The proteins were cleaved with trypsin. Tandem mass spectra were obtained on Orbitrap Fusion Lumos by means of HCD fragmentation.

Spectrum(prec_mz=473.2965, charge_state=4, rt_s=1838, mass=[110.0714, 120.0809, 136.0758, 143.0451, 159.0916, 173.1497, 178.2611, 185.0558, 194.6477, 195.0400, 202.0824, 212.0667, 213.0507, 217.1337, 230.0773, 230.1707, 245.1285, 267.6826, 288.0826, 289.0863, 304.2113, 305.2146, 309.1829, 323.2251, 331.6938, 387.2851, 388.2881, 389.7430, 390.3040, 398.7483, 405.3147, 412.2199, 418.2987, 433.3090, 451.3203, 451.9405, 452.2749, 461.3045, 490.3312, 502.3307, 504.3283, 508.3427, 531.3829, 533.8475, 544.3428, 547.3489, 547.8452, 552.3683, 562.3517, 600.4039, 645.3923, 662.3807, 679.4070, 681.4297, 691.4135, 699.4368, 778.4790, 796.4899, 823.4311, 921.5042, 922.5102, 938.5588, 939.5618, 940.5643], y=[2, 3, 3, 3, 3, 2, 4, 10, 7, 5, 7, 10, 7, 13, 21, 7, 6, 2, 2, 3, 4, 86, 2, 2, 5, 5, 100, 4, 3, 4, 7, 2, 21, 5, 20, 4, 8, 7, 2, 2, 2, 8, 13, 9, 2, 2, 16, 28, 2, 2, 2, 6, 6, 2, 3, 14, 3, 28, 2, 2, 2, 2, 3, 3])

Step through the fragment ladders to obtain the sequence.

Precursor at m/z 473.2965 and 4+, hence neutral mass 1889.157 Da.

y ladder (C-terminus first), start = water + proton (19.018):
y1 451.3203: +432.3025 = K(+304.21)
y2 552.3683: +101.0480 = T
y3 699.4368: +147.0685 = F
y4 796.4899: +97.0531 = P
End of the y ladder to MH+: 1093.67 = a gap of unknown composition

With a proton (1.007) as the starting point, the b ladder from the N-terminus reads:
b2 230.0773: +229.0700 = a mass that would fit D + N
b3 662.3807: +432.3034 = K(+304.21)

From b 662.3807, y 796.4899 and the neutral mass: 432.30 = K(+304.21)

Sequence with mass gaps: [229.0700 Da]K[+304.2071]K[+304.2071]PFTK[+304.2071].

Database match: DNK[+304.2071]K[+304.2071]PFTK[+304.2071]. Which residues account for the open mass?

229.0700 = DN (calculated 229.070)
The whole peptide comes to 1889.156 Da, against 1889.157 measured.

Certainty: secure
Fragment annotation:
120.0809  imm. F
202.0824  a2
212.0667  b2-H2O
213.0507  b2-NH3
230.0773  b2
267.6826  y2-H2O++
305.2146  intact tag
331.6938  b3++
389.7430  y4-H2O++
398.7483  y4++
433.3090  y1-H2O
451.3203  y1
547.8452  b4++
552.3683  y2
662.3807  b3
681.4297  y3-H2O
699.4368  y3
778.4790  y4-H2O
796.4899  y4